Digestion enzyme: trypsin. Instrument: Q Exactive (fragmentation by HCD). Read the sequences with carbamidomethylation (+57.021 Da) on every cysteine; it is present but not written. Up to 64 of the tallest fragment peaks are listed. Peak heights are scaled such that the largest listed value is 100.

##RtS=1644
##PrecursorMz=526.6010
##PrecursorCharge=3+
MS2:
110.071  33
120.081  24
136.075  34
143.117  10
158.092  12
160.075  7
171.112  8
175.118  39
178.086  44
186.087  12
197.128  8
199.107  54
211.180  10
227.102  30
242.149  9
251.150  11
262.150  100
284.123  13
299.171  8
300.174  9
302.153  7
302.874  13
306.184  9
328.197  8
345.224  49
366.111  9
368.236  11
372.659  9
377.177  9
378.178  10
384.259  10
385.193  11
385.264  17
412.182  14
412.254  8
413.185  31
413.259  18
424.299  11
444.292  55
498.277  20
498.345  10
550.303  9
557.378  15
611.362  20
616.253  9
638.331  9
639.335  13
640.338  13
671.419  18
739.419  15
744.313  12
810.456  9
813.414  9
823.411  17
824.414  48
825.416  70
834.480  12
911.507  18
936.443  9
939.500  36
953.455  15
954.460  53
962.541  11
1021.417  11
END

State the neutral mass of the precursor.
Multiplying (m/z − 1.00728) by 3 gives a neutral mass of 1576.781 Da.

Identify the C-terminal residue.
R, arginine.

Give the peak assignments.
175.118: y1 +R, 345.224: y3 +GL, 444.292: y4 +V, 557.378: y5 +I, 671.419: y6 +N, 834.480: y7 +Y, 962.541: y8 +Q, 550.303: y9++ +H, 366.111: b2 +(+42.01)-YC, 616.253: b4 +LH, 744.313: b5 +Q, 372.659: b5++, 1021.417: b7 +YN, 158.092: y1-NH3, 328.197: y3-NH3, 178.086: a1, 110.071: Imm-H, 136.075: Imm-Y

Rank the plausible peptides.
1. (+42.01)-YCLHQYNIVGLR [85%]
2. something unlisted [15%]

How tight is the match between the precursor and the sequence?
Theoretical m/z = 526.6013, thus error = -0.5 ppm.

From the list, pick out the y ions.
y1, y3, y4, y5, y6, y7, y8 and y9.

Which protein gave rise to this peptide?
Methylcrotonoyl-CoA carboxylase subunit alpha, mitochondrial (Mccc1, Q99MR8), residues 449 to 460.

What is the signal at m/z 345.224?
m/z 345.224 is due to y3, that is, the last 3 residues (GLR), charge 1+.